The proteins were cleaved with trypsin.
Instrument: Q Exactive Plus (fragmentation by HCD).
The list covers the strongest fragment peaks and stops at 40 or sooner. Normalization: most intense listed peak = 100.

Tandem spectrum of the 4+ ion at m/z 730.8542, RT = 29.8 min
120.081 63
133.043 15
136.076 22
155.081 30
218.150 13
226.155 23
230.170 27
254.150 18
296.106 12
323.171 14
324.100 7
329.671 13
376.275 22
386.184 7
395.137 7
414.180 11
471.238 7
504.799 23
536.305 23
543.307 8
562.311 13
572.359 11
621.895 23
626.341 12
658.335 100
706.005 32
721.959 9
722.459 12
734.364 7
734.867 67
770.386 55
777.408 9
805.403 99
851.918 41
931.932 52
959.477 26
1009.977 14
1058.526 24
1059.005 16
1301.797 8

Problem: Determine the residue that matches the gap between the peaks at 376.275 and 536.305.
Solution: The step is 160.030; cysteine (C) with carbamidomethylation has residue mass 160.031 and matches it.

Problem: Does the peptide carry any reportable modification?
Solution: Yes, the peptide carries a TMT 6/10/11-plex tag on the N-terminus, carbamidomethylation on C9, carbamidomethylation on C13, a TMT 6/10/11-plex tag on K16, carbamidomethylation on C18 and a TMT 6/10/11-plex tag on K19.

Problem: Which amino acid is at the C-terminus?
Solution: Lysine (K)

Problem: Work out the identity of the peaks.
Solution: y_1 +K[TMT6plex] (376.28), y_2 +C[Carbamidomethyl] (536.31), y_4++ +K[TMT6plex]D (504.80), y_5++ +D (562.31), y_6++ +Q (626.34), y_7+++ +C[Carbamidomethyl] (471.24), y_8++ +G (734.87), y_9++ +A (770.39), y_10++ +Y (851.92), y_11++ +C[Carbamidomethyl] (931.93), y_13++ +GV (1009.98), y_14+++ +P (706.01), b_3 +[TMT6plex]-ANQ (543.31), b_4 +D (658.34), b_5 +F (805.40), b_7 +PG (959.48), a_5 (777.41), internal PG (155.08), internal PGV (254.15), internal C[Carbamidomethyl]Y-CO (296.11), internal C[Carbamidomethyl]Y (324.10), internal C[Carbamidomethyl]YA (395.14), internal PGVC[Carbamidomethyl] (414.18), immonium F (120.08), immonium C(cam) (133.04), immonium Y (136.08), tag ion (230.17)

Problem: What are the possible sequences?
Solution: [TMT6plex]-ANQDFPGVC[Carbamidomethyl]YAGC[Carbamidomethyl]QDK[TMT6plex]DC[Carbamidomethyl]K[TMT6plex] (confidence 99%)

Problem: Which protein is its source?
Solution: DNA-binding protein (DQK91_02455, A0A6P1ZLI1), residues 2 to 20.

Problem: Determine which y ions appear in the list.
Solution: y1, y2, y4, y5, y6, y7, y8, y9, y10, y11, y13 and y14.